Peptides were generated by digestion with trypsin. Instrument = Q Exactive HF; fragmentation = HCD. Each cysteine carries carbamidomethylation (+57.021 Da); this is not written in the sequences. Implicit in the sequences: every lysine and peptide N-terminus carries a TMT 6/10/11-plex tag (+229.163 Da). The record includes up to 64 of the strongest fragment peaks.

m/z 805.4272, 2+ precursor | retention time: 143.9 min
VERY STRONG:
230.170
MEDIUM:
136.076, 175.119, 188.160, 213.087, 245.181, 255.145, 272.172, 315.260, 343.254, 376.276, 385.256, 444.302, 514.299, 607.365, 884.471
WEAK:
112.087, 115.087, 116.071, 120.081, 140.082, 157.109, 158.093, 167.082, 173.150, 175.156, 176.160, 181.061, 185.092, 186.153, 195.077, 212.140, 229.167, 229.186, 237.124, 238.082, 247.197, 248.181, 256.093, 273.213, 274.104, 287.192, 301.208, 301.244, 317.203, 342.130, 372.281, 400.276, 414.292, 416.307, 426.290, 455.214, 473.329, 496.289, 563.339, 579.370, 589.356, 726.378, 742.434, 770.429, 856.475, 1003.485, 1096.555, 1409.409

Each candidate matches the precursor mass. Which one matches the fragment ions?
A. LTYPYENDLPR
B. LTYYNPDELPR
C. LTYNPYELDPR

B, LTYYNPDELPR. The b and y ions that match come to 7 for A, 12 for B and 6 for C.

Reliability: 0.99
What each peak is: 112.087 = imm. R-17, 136.076 = imm. Y, 157.109 = y1-18, 158.093 = y1-17, 175.119 = y1, 185.092 = int. PD-28, 213.087 = int. PD, 230.170 = intact tag, 255.145 = y2-17, 272.172 = y2, 315.260 = a1, 342.130 = int. PDE, 343.254 = b1, 385.256 = y3, 416.307 = a2, 426.290 = b2-18, 444.302 = b2, 455.214 = int. PDEL, 496.289 = y4-18, 514.299 = y4, 579.370 = a3, 589.356 = b3-18, 607.365 = b3, 726.378 = y6, 742.434 = a4, 770.429 = b4, 856.475 = a5, 884.471 = b5, 1003.485 = y8, 1096.555 = b7